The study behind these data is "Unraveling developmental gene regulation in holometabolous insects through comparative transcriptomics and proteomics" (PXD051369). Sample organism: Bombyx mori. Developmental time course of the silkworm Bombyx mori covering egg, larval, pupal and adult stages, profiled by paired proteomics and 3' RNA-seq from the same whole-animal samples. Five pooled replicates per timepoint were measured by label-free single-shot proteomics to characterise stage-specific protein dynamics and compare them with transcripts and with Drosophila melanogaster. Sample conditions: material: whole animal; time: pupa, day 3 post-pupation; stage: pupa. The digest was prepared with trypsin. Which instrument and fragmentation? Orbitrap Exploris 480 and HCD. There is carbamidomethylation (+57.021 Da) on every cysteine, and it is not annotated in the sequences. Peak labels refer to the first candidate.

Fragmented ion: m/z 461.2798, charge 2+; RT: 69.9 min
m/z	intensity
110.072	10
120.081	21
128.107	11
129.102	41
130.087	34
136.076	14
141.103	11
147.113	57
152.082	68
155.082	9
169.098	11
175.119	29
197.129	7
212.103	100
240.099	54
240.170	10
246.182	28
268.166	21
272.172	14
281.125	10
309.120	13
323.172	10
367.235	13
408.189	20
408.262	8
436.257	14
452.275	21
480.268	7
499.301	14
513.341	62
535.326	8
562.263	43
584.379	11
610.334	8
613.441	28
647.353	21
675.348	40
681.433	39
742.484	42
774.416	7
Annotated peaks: none
Interpretation: not identified
Precursor neutral mass: 920.545 Da